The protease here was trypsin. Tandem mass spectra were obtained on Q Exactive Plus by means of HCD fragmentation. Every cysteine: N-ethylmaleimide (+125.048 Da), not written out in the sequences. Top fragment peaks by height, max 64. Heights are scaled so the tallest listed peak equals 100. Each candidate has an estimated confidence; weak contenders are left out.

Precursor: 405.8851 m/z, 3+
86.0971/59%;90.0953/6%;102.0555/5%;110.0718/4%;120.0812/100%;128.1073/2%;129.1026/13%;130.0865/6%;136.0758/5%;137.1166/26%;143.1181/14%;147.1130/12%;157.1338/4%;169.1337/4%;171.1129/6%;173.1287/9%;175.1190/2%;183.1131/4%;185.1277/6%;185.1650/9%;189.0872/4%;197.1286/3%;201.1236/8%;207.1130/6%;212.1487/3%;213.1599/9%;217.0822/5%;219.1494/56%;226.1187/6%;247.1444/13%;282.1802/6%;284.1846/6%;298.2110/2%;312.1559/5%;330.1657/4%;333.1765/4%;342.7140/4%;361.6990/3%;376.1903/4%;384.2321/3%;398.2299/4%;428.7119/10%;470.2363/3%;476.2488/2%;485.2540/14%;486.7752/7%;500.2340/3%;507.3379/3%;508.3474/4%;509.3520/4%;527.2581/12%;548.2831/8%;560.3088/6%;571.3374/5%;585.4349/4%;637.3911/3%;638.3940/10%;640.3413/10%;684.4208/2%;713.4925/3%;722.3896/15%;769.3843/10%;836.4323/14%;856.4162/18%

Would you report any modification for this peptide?
No modifications to list.

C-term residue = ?
Lysine (K).

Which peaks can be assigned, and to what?
| m/z | ion |
|---|---|
| 147.11 | y1 +K |
| 333.18 | y3 +AD |
| 470.24 | y4 +H |
| 527.26 | y5 +G |
| 640.34 | y6 +L |
| 769.38 | y7 +E |
| 856.42 | y8 +S |
| 428.71 | y8(2+) |
| 485.25 | y9(2+) +L |
| 247.14 | b2 +FV |
| 129.10 | y1-H2O |
| 130.09 | y1-NH3 |
| 376.19 | y7-H2O(2+) |
| 476.25 | y9-H2O(2+) |
| 219.15 | a2 |
| 143.12 | LG-CO internal |
| 171.11 | LG internal |
| 173.13 | LS-CO internal |
| 183.11 | LS-H2O internal |
| 185.17 | VL-CO internal |
| 189.09 | SE-CO internal |
| 201.12 | LS internal |
| 213.16 | VL internal |
| 217.08 | SE internal |
| 312.16 | LSE-H2O internal |
| 330.17 | LSE internal |
| 86.10 | Imm-L/I |
| 102.06 | Imm-E |
| 110.07 | Imm-H |
| 120.08 | Imm-F |

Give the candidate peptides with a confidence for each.
FVLSELGHADK
Confidence: 0.99

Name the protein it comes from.
Glutathione synthetase (Gss2, Q86B44), residues 241 to 251; the same sequence is also encoded elsewhere (other genes: 2).

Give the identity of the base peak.
That's Imm-F at m/z 120.0812, in other words the immonium ion of phenylalanine.

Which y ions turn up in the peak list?
y1, y3, y4, y5, y6, y7, y8 and y9.

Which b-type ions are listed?
b2.